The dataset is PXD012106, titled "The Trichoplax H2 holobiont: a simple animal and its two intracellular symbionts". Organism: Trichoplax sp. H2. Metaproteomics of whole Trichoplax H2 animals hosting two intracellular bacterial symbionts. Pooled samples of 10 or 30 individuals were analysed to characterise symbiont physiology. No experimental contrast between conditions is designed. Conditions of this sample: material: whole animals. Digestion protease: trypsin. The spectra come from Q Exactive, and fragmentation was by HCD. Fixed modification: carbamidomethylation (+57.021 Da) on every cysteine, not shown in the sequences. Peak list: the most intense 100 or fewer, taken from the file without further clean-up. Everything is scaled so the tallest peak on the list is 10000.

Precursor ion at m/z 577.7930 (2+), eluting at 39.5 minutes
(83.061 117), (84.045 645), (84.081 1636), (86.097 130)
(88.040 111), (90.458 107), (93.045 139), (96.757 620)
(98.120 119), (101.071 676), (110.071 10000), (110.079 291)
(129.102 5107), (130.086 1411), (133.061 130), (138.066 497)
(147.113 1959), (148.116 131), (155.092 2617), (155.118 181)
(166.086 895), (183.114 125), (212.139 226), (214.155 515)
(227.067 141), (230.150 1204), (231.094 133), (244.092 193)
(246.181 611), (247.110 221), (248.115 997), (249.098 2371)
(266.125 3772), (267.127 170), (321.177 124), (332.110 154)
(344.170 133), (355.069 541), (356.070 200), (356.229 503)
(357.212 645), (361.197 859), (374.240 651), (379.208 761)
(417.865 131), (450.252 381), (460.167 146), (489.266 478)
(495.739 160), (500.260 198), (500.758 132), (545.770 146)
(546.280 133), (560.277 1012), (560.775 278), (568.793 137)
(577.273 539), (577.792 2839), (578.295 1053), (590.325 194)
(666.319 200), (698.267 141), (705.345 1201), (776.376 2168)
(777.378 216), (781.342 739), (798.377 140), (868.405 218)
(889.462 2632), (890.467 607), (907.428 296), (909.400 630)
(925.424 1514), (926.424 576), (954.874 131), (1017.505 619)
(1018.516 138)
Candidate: HQIASEDQVK (99%)
Chemical formula: C48H79N15O18
Calculated mass: 1153.5728 Da
Precursor mass error: -1.1 ppm
Cleavages seen: 7 of 9
Residues the ladder does not order: H1-Q2, S5-E6
Annotated peaks:
ion	m/z
immonium H	110.071
y1-H2O	129.102
b2	266.125
prec^2	577.792
y8	889.462
b2-NH3	249.098
y7	776.376
y1	147.113
immonium K-NH3	84.081
y1-NH3	130.086
y6	705.345
prec^2 isotope	578.295
b2-H2O	248.115
b3-H2O	361.197
b3	379.208
b7	781.342
immonium Q	101.071
y3	374.240
immonium E-H2O	84.045
y3-NH3	357.212
b8	909.400
y2	246.181
y8 isotope	890.467
y3-H2O	356.229
y4	489.266
y7 isotope	777.378
b6	666.319
y9-H2O^2	500.260
internal-DQ	244.092
b2 isotope	267.127
b9-H2O^2	495.739
internal-SED	332.110
internal-SEDQ	460.167
prec-H2O^2	568.793
y6-H2O^2	344.170
y9-H2O^2 isotope	500.758
y1 isotope	148.116
immonium L/I	86.097
immonium D	88.040